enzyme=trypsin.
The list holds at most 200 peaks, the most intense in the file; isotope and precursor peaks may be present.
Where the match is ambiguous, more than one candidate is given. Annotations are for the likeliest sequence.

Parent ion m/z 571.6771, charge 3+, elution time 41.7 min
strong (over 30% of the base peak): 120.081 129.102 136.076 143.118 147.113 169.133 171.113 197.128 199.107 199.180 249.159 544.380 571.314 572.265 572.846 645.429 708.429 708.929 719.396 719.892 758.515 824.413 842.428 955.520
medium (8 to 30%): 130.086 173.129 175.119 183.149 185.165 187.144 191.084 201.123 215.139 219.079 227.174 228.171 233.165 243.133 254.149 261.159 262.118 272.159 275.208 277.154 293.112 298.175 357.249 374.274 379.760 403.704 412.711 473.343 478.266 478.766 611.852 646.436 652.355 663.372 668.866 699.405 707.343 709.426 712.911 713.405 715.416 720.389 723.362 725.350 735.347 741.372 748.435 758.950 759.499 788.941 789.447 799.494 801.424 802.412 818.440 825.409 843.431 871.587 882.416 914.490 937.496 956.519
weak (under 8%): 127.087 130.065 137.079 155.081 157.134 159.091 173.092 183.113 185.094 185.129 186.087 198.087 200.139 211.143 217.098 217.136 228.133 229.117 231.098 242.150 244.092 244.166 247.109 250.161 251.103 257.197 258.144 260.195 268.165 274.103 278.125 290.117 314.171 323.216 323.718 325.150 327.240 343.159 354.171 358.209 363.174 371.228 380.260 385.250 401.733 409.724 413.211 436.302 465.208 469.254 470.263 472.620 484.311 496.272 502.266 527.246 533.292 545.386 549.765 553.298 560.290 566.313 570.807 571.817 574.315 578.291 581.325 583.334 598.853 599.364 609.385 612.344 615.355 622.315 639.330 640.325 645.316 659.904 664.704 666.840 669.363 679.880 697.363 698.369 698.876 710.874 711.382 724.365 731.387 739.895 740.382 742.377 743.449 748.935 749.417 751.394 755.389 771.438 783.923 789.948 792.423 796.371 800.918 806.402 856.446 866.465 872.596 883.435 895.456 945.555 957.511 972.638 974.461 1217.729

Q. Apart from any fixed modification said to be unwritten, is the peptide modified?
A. None.

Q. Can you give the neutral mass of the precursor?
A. Subtract 1.00728 from the m/z and multiply the result by 3: 1712.009 Da.

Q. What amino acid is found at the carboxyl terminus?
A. K = lysine.

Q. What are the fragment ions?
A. 129.102: y1-H2O+; 130.086: y1-NH3+; 147.113: y1+; 169.133: a2+; 197.128: b2+; 254.149: TAV-H2O internal; 257.197: y2-H2O+; 272.159: TAV internal; 275.208: y2+; 298.175: b3+; 323.216: y6++; 327.240: VVK internal; 343.159: PTGS internal; 357.249: y3-NH3+; 371.228: TAVV internal; 374.274: y3+; 379.760: y7++; 380.260: y7++ isotope; 436.302: y8++; 472.620: y14+++; 473.343: y4+; 478.266: b5-H2O+; 496.272: b5+; 544.380: y5+; 545.386: y5+ isotope; 553.298: b6+; 609.385: y12++; 622.315: b7-H2O+; 640.325: b7+; 645.429: y6+; 646.436: y6+ isotope; 659.904: y13++; 708.429: y14++; 708.929: y14++ isotope; 709.426: y14++ 2nd isotope; 723.362: b8-H2O+; 724.365: b8-H2O+ isotope; 741.372: b8+; 742.377: b8+ isotope; 758.515: y7+; 758.950: y15++; 824.413: b9-H2O+; 842.428: b9+; 843.431: b9+ isotope; 871.587: y8+; 872.596: y8+ isotope; 937.496: b10-H2O+; 955.520: b10+; 956.519: b10+ isotope; 972.638: y9+; 1217.729: y12+

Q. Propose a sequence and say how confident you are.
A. VPTPTGSTTILTAVVKK
Estimated probability: 0.99